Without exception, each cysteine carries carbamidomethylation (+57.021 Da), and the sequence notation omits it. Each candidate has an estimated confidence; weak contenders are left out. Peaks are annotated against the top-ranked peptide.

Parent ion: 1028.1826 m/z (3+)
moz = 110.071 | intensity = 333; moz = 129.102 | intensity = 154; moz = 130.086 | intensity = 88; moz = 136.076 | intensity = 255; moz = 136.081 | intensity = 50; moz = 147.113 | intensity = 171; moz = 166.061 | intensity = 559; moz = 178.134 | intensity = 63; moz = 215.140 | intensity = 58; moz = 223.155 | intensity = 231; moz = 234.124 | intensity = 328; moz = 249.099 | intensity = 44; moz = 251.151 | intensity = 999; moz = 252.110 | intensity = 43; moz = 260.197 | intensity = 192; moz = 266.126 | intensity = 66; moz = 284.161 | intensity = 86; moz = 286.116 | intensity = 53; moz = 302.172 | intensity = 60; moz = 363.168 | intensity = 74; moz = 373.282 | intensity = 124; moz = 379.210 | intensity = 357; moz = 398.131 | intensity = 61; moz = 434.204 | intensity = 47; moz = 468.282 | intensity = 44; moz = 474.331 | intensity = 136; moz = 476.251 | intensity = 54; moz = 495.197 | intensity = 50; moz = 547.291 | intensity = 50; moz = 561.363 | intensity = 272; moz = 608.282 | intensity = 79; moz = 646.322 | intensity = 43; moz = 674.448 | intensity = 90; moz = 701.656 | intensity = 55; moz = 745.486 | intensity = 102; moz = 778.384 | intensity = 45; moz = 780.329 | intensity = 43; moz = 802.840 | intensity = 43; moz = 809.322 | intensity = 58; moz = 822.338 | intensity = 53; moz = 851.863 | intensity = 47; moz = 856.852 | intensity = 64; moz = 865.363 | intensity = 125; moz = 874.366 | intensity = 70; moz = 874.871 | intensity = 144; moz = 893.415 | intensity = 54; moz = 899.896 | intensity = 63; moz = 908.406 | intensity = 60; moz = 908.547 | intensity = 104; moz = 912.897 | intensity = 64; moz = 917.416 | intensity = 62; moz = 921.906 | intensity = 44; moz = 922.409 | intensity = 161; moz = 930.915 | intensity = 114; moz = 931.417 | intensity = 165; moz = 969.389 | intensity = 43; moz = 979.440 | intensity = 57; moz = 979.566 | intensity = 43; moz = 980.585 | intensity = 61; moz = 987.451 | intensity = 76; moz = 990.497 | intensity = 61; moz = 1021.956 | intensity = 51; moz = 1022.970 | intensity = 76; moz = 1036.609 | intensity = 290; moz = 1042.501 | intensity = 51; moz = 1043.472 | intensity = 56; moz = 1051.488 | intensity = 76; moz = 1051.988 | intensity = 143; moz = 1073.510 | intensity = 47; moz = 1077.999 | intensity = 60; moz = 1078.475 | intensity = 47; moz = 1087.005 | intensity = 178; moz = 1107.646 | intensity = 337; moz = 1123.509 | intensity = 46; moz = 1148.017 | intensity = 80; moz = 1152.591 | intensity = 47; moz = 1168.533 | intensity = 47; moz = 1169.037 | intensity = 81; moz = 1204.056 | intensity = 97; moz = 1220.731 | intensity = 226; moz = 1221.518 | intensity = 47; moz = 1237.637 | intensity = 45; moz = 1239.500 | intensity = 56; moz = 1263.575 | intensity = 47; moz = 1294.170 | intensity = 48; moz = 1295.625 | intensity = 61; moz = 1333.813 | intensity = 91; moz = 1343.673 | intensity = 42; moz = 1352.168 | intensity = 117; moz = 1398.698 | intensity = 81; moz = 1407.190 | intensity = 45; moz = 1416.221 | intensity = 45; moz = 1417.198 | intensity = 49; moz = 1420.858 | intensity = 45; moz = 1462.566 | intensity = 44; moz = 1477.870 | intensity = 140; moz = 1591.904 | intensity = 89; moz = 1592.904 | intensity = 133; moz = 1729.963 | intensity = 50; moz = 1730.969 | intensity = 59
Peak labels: y1 +K (147.11), y2 +I (260.20), y3 +L (373.28), y4 +T (474.33), y5 +S (561.36), y6 +I (674.45), y7 +A (745.49), y8 +Y (908.55), y10 +GA (1036.61), y11 +A (1107.65), y12 +L (1220.73), y13 +L (1333.81), y14 +S (1420.86), y15 +G (1477.87), y16 +N(deam) (1592.90), y17 +H (1729.96), b2 +IH (251.15), b3 +Q (379.21), b5 +NN(deam) (608.28), b7 +GL (778.38), b8 +D (893.42), b10 +TE (1123.51), b16++ (874.37), b17++ +L (930.92), b18++ +L (987.45), b19++ +A (1022.97), b20++ +G (1051.49), b21++ +A (1087.01), b22++ +Y (1168.53), b23++ +A (1204.06), y1-H2O (129.10), y1-NH3 (130.09), y27-NH3++ (1407.19), b15-NH3++ (822.34), b16-H2O++ (865.36), b17-H2O++ (921.91), b17-NH3++ (922.41), b21-H2O++ (1078.00), a2 (223.16), int TL (215.14), int NH (252.11), int HQ (266.13), int IST-H2O (284.16), int IST (302.17), int AGAY (363.17), int HQNN(deam) (495.20), immonium H (110.07), immonium Y (136.08), b16++ isotope (874.87), b17++ isotope (931.42), b20++ isotope (1051.99), b22++ isotope (1169.04), y17 isotope (1730.97)
Ranked matches:
* IHQNN(deam)GLDTENNHN(deam)GSLLAGAYAISTLIK picked at isotope +2 | likely, 65%
* IHQN(deam)NGLDTENNHN(deam)GSLLAGAYAISTLIK picked at isotope +2 | long shot, 20%
The fragments leave the site open.

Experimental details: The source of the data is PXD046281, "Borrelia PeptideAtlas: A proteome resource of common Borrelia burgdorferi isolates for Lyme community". The sample analysed here came from Borreliella burgdorferi. Experimental condition: run type: fraction series; strain: B31-5A4; extract: total proteome, high pH reversed-phase fractionation; fraction: fraction 6.